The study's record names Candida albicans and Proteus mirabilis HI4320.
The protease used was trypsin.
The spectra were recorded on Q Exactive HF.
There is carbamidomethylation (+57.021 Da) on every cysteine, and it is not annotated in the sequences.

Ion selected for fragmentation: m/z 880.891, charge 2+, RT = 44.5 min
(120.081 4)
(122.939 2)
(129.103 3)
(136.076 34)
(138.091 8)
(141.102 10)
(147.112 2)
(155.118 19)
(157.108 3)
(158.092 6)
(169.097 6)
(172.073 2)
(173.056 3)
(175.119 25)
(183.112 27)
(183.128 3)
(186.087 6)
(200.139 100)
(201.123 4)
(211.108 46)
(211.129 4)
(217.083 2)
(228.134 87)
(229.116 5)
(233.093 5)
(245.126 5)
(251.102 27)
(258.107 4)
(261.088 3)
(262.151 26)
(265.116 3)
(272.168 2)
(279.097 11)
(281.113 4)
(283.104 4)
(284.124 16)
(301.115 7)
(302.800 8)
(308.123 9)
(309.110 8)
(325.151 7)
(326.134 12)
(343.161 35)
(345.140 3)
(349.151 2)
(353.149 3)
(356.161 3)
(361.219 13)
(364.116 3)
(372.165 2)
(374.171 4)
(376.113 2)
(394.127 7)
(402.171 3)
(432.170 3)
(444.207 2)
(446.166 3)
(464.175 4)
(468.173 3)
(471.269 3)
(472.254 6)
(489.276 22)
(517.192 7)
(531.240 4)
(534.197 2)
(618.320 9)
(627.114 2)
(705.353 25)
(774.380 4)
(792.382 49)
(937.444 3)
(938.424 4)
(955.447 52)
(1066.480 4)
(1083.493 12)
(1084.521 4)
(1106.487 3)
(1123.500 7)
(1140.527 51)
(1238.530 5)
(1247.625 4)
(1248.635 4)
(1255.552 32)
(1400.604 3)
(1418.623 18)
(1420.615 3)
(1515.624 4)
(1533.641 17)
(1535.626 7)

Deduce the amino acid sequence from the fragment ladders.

From precursor m/z 880.891 and charge 2+, the neutral mass comes to 1759.767 Da.

y ladder from the C-terminus, baseline water + proton = 19.018:
y1 175.119: +156.101 = R
y2 262.151: +87.032 = S
y3 361.219: +99.068 = V
y4 489.276: +128.057 = Q
y5 618.320: +129.044 = E
y6 705.353: +87.033 = S
y7 792.382: +87.029 = S
y8 955.447: +163.065 = Y
y10 1140.527: +185.080 = tentatively A + N, or G + Q, order unknown
y11 1255.552: +115.025 = D
y12 1418.623: +163.071 = Y
y13 1533.641: +115.018 = D
MH+ exceeds the last y ion by 227.13, corresponding to tentatively A + R, or L/I + N, or Q + V, order unknown

Here is the b series, read from the N-terminus and starting from a proton (1.007):
b2 228.134: +227.127 = tentatively A + R, or L/I + N, or Q + V, order unknown
b3 343.161: +115.027 = D

The steps fix <227.127>DYD<185.080>YSSEQVSR, where a mass stands for residues that they leave open.

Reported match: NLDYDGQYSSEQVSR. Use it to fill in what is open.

NL accounts for the 227.127 gap (calc. 227.127).
GQ accounts for the 185.080 gap (calc. 185.080).
Whole peptide: calculated 1759.765 Da, measured 1759.767.

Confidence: 0.99
Annotated peaks: immonium Y = 136.076, y1-H2O = 157.108, y1-NH3 = 158.092, internal DG = 173.056, y1 = 175.119, internal GQ = 186.087, a2 = 200.139, internal LD-CO = 201.123, b2-NH3 = 211.108, internal SE = 217.083, b2 = 228.134, internal LD = 229.116, internal YS-H2O = 233.093, y2-NH3 = 245.126, internal YS = 251.102, internal EQ = 258.107, y2 = 262.151, internal DY = 279.097, internal DGQ = 301.115, b3-H2O = 325.151, b3-NH3 = 326.134, b3 = 343.161, internal SEQ = 345.140, internal GQY = 349.151, y3 = 361.219, internal SSEQ = 432.170, internal SEQV = 444.207, internal YDGQ = 464.175, y4-H2O = 471.269, y4-NH3 = 472.254, y4 = 489.276, y5 = 618.320, y6 = 705.353, y7-H2O = 774.380, y7 = 792.382, y8-H2O = 937.444, y8-NH3 = 938.424, y8 = 955.447, y9-NH3 = 1066.480, y10-NH3 = 1123.500, y10 = 1140.527, y11-NH3 = 1238.530, y11 = 1255.552, y12-H2O = 1400.604, y12 = 1418.623, y13-H2O = 1515.624, y13 = 1533.641